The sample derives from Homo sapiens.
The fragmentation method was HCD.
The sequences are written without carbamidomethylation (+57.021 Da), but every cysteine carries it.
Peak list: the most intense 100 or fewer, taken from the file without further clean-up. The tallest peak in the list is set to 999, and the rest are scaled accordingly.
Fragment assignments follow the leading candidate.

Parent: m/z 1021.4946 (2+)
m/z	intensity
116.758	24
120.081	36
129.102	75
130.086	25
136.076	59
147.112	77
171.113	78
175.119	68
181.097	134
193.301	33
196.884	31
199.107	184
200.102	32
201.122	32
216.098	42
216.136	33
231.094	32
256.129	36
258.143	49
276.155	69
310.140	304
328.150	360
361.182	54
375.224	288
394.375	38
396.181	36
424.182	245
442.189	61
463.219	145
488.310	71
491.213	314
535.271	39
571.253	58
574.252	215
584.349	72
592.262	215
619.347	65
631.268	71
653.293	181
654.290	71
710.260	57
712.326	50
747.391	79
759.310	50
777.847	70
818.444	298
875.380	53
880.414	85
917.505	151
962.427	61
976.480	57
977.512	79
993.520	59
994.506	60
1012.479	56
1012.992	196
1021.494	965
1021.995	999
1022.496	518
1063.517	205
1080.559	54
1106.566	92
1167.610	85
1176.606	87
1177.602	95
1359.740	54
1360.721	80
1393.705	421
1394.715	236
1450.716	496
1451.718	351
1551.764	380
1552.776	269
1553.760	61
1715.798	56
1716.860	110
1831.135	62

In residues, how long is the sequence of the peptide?
18 residues long.

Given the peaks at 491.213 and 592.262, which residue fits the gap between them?
The step is 101.049; threonine (T) has residue mass 101.048 and matches it.

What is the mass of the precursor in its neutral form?
2040.975 Da, where the mass equals 2 times (m/z − 1.00728).

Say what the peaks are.
147.112 → y1
276.155 → y2
375.224 → y3
488.310 → y4
619.347 → y5
818.444 → y7
917.505 → y8
1080.559 → y9
1167.610 → y10
1393.705 → y12
1450.716 → y13
1551.764 → y14
199.107 → b2
328.150 → b3
491.213 → b4
592.262 → b5
875.380 → b8
129.102 → y1-18
130.086 → y1-17
258.143 → y2-18
181.097 → b2-18
310.140 → b3-18
574.252 → b5-18
631.268 → b6-18
171.113 → a2
463.219 → a4
1012.479 → precursor-18^2
1012.992 → precursor-17^2
1021.494 → precursor^2
200.102 → internal AQ
256.129 → internal TGP
136.076 → imm Y
1021.995 → precursor^2+i
1022.496 → precursor^2+2i
1394.715 → y12+i
1451.718 → y13+i
1552.776 → y14+i

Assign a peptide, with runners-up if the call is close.
PTEYTGPESYVAQMIVEK (confident)